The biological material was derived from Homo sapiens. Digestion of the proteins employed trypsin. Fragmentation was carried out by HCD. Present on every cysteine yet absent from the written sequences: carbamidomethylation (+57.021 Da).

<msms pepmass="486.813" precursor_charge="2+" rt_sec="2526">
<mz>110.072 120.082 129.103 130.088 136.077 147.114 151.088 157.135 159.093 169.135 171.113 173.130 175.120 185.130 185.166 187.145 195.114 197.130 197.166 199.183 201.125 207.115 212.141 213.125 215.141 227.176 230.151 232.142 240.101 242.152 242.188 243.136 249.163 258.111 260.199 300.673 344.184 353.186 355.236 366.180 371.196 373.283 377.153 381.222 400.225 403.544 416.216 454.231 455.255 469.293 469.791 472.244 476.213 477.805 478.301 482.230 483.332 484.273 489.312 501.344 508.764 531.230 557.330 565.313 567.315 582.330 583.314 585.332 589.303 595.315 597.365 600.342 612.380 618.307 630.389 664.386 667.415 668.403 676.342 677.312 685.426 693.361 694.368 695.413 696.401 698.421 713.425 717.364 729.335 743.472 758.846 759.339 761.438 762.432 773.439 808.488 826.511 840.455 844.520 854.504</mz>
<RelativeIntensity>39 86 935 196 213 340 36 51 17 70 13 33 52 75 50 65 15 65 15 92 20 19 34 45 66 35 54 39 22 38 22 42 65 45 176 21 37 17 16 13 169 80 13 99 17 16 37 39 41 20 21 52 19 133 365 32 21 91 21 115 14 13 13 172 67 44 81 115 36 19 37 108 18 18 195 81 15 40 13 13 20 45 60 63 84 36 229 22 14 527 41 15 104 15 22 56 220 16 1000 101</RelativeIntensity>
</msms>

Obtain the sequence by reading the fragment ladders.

Precursor: m/z 486.813; charge: 2+; neutral mass: 971.611 Da.

y series read C-terminus first; origin at water plus a proton (19.018):
y1 147.114: +128.096 = K
y2 260.199: +113.085 = L/I
y3 373.283: +113.084 = L/I
y4 501.344: +128.061 = Q
y5 630.389: +129.045 = E
y6 743.472: +113.083 = L/I
y7 844.520: +101.048 = T
Whole peptide (MH+) minus the last y ion: 128.10 = K

b series, read from the N-terminus, beginning at a proton (1.007):
b2 230.151: +229.144 = a mass that would fit K + T
b? 600.342: +370.191 = residues not identified by this step
b? 713.425: +113.083 = L/I
b? 826.511: +113.086 = L/I
(MH+ - H2O) less the final b ion: 128.10 = K

The peptide in the match is KTLEQLLK, at 971.602 Da by calculation. The steps do not tell L from I, so the letters chosen there are not shown by the ladders.

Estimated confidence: firm
Marked peaks: y1+ = 147.114; y2+ = 260.199; y3+ = 373.283; y4+ = 501.344; y5+ = 630.389; y6+ = 743.472; y7+ = 844.520; b2+ = 230.151; b5+ = 600.342; b5++ = 300.673; b6+ = 713.425; b7+ = 826.511; y1-H2O+ = 129.103; y1-NH3+ = 130.088; y2-H2O+ = 242.188; y4-H2O+ = 483.332; y5-H2O+ = 612.380; b2-H2O+ = 212.141; b2-NH3+ = 213.125; b4-NH3+ = 455.255; b5-H2O+ = 582.330; b5-NH3+ = 583.314; b6-H2O+ = 695.413; b6-NH3+ = 696.401; a6+ = 685.426; prec-H2O++ = 477.805; prec-NH3++ = 478.301; internal-TL-CO = 187.145; internal-TL-H2O = 197.130; internal-LL-CO = 199.183; internal-TL = 215.141; internal-LL = 227.176; internal-EQ-H2O = 240.101; internal-QL = 242.152; internal-LE = 243.136; internal-EQ = 258.111; internal-TLE = 344.184; internal-LEQ-H2O = 353.186; internal-QLL = 355.236; internal-LEQ = 371.196; internal-TLEQ = 472.244